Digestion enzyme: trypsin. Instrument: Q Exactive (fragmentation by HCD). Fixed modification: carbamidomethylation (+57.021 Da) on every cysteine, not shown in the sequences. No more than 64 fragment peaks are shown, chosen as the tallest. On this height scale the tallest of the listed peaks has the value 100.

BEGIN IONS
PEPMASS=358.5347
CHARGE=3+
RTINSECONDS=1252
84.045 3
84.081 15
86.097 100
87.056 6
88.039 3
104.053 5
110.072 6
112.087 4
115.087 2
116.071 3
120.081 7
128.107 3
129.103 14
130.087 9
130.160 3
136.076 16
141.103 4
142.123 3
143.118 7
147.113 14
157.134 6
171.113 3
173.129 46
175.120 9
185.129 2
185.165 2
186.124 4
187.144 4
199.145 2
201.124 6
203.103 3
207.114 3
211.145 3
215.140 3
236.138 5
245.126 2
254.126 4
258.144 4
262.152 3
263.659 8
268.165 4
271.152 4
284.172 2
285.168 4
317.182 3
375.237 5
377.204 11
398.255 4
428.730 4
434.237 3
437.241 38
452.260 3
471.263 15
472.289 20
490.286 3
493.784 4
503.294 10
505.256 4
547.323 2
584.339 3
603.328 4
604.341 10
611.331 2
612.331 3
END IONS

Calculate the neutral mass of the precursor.
1072.582 Da, from (m/z − 1.00728) × 3.

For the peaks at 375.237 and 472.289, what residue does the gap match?
The residue matching the gap of 97.052 is proline (P), residue mass 97.053.

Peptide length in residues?
9 residues long.

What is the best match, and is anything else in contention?
SINRMPLSR (very high)

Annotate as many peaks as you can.
175.120 = y1 +R, 262.152 = y2 +S, 375.237 = y3 +L, 472.289 = y4 +P, 603.328 = y5 +M, 437.241 = y7++ +NR, 493.784 = y8++ +I, 201.124 = b2 +SI, 236.138 = b4++ +NR, 245.126 = y2-NH3, 428.730 = y7-NH3++, 173.129 = a2, 211.145 = internal PL, 271.152 = internal NR, 86.097 = imm. L/I, 87.056 = imm. N, 104.053 = imm. M, 112.087 = imm. R-NH3

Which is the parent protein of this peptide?
Putative cysteine-rich receptor-like protein kinase 9 (CRK9, O65469, Arabidopsis thaliana), residues 217 to 225; the same sequence is also encoded elsewhere (other genes: 3).

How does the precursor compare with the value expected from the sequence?
Computed m/z 358.5343, giving +1.0 ppm error.